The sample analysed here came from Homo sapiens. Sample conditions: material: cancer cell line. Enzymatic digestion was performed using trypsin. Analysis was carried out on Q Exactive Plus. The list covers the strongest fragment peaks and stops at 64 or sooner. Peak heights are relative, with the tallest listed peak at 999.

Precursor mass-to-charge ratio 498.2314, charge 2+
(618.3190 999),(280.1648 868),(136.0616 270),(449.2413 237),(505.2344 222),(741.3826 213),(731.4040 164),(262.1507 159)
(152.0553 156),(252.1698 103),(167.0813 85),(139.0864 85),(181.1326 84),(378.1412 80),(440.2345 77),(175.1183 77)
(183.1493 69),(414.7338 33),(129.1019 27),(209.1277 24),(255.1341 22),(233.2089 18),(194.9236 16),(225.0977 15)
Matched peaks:
  167.0813 b2-98
  175.1183 y1
  262.1507 y2
  280.1648 b3-98
  378.1412 b3
  414.7338 y7^2
  449.2413 precursor-98^2
  505.2344 y4
  618.3190 y5
  731.4040 y6
Proposed sequence: S[+79.9663]PIINESR
Reliability: 99%
Modified residues: phosphorylation on S1
Monoisotopic mass: 994.4485 Da
Precursor error: -0.2 ppm
Intensity explained: 71%
Protein match: Serine/threonine-protein kinase PRP4 homolog (PRP4K, Q13523)
Protein positions: 277-284